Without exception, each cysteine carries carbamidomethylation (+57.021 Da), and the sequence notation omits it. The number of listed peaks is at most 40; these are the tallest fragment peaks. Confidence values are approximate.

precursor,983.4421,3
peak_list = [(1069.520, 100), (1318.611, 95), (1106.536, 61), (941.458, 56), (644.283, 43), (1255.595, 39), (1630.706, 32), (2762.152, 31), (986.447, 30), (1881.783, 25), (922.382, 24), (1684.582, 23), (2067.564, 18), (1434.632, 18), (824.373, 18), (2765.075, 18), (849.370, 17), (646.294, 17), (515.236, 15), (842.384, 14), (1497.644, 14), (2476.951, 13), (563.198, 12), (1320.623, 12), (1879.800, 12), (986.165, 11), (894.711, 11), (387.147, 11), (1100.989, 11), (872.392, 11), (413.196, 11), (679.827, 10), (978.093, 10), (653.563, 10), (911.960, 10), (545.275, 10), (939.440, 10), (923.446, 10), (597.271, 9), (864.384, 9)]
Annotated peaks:
b9: 1069.520
y11: 1318.611
y9: 1106.536
b8: 941.458
b5: 644.283
b10: 1255.595
b13: 1630.706
b7-H2O: 824.373
b7: 842.384
y15: 1879.800
b8-H2O: 923.446
b14²⁺: 864.384
First choice: KEQEEPTVQWMEDPDPEDENVYLK [probable, 90%]
Modified residues: none
Mass error: -0.8 ppm
Share of listed intensity explained: 54%
From protein: NADH dehydrogenase [ubiquinone] 1 beta subcomplex subunit 11, mitochondrial (Ndufb11b, Q9CQ68)
Location: 43-66
Taxon: Mus musculus
Order not fixed by the main ion series: K1-E5, P6-T7, M11-D13, P16-K24

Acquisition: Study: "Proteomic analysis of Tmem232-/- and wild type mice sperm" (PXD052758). The sample is from Mus musculus. Conditions of this sample: material: sperm from caudal epididymis; time: 8 weeks old; multiplexed genotypes: Tmem232 knockout and wild type. Enzyme used for proteolysis: trypsin. Acquisition instrument: timsTOF Pro. Charge deconvolution was applied to those fragments whose charge was readable.